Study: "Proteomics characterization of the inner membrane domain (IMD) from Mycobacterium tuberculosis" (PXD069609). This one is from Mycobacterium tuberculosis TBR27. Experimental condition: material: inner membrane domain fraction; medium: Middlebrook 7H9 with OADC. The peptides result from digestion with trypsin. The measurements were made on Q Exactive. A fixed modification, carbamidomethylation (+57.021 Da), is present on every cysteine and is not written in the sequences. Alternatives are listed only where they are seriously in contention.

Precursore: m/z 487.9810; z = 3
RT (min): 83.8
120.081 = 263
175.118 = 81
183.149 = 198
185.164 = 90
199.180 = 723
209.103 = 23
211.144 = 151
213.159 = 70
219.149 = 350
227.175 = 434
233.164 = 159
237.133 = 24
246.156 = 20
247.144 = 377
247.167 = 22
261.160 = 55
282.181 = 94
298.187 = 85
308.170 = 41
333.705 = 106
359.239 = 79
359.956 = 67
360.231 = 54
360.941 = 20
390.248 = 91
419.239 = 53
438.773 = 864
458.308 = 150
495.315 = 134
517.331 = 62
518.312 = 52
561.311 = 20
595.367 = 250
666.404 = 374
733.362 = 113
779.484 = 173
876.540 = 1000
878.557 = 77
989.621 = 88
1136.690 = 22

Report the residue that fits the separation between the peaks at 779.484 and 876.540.
They sit 97.056 apart, and that matches proline (P) (residue mass 97.053).

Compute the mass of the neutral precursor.
1460.921 Da, the result of (m/z minus 1.00728) times 3.

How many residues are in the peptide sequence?
It has 13 residues.

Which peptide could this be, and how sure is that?
#1 LLVFLPLAHVLAR (confident)

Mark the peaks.
876.540 is y8; 438.773 is y8^2; 199.180 is a2; 227.175 is b2; 247.144 is int VF; 666.404 is y6; 219.149 is int VF-CO; 120.081 is Imm-F; 595.367 is y5; 183.149 is int LP-CO; 779.484 is y7; 233.164 is int FL-CO; 211.144 is int LP; 458.308 is y4; 495.315 is y9^2; 333.705 is y6^2; 282.181 is int PLA; 390.248 is y7^2; 185.164 is int LV-CO; 989.621 is y9; 298.187 is y5^2; 175.118 is y1; 359.239 is y3; 213.159 is int LV; 261.160 is int FL; 360.231 is int LVF; 419.239 is int PLAH; 518.312 is int PLAHV; 308.170 is int AHV; 237.133 is int HV; 209.103 is int AH; 1136.690 is y10; 246.156 is y2

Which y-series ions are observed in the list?
y1, y2, y3, y4, y5, y6, y7, y8, y9 and y10.

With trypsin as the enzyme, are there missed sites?
The peptide contains none.

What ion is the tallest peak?
Ion: y8. m/z: 876.540. Corresponds to the last 8 residues (PLAHVLAR), charge 1+.